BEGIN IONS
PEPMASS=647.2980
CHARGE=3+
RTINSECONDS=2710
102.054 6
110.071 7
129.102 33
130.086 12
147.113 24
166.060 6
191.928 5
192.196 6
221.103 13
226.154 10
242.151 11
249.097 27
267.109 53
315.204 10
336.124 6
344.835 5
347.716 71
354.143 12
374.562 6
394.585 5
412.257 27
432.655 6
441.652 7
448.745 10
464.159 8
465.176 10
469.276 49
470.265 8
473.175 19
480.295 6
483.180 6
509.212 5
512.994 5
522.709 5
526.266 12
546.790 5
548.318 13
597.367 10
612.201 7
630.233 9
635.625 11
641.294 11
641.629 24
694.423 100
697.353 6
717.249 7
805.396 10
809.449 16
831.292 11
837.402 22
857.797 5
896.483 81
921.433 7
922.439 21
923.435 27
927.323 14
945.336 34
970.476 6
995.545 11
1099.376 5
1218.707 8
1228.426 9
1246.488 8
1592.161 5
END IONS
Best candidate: EHSEM[Oxidation]SNNVSDPKGPPAK
Match probability: 99%
PTMs: oxidation on M5; Backbone bonds with an ion: 14 of 17; Protein match: DNA-binding protein SATB1 (SATB1, Q01826); Position in protein: 12-29; Protein's organism: Homo sapiens
Marked peaks: y7+ at 694.423; y9+ at 896.483; y7++ at 347.716; b2+ at 267.109; y5+ at 469.276; b8+ at 945.336; y1-H2O+ at 129.102; y4+ at 412.257; b2-H2O+ at 249.097; y1+ at 147.113; precursor-NH3+++ at 641.629; y16++ at 837.402; b8++ at 473.175; y8+ at 809.449; b8-H2O+ at 927.323; internal PKGPPA at 548.318; y1-NH3+ at 130.086; b3+ at 354.143; y10+ at 995.545; b7+ at 831.292; precursor-H2O+++ at 641.294; internal PK at 226.154; b4-H2O+ at 465.176; y3+ at 315.204; y6+ at 597.367; y9++ at 448.745; y16-CH4SO++ at 805.396; b8-H2O++ at 464.159; b5-H2O+ at 612.201; H immonium at 110.071; b6+ at 717.249; a1+ at 102.054; b4+ at 483.180; b3-H2O+ at 336.124; b9++ at 522.709; y11-NH3++ at 546.790

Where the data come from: Biological source: Homo sapiens. The protease here was trypsin. Fragmentation by HCD.